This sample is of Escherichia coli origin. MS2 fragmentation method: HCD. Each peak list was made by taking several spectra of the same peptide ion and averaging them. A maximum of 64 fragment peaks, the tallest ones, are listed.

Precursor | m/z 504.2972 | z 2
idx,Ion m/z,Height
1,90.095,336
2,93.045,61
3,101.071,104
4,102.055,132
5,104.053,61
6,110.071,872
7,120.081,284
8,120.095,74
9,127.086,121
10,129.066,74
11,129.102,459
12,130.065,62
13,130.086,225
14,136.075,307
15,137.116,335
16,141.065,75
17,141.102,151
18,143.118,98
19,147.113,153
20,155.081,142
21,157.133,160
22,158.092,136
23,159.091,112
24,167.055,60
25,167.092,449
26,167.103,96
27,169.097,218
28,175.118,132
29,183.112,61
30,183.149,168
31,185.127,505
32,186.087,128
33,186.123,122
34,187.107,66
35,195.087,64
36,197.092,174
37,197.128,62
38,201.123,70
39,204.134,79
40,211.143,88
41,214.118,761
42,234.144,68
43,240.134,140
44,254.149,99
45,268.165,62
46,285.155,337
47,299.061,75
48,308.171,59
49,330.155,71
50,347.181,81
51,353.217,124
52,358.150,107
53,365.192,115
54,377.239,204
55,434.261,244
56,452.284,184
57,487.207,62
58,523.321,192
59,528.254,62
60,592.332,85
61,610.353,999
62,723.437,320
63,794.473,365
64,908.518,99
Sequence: VNAISAGPIR(+10.01)
Estimated confidence: very strong
Could also be: nothing close
Monoisotopic mass: 1006.5799 Da | Intensity explained: 35% | Protein match: Enoyl-[acyl-carrier-protein] reductase [NADH] FabI (fabI, P0AEK4) | Location: 184-193 | Order not fixed by the main ion series: G7-I9
Peak annotations: 185.13 is y1 +R(+10.01), 452.28 is y4 +GPI, 523.32 is y5 +A, 610.35 is y6 +S, 723.44 is y7 +I, 794.47 is y8 +A, 908.52 is y9 +N, 214.12 is b2 +VN, 285.16 is b3 +A, 353.22 is y7-H2O²⁺, 197.09 is b2-NH3, 186.12 is a2, 268.17 is int. GPI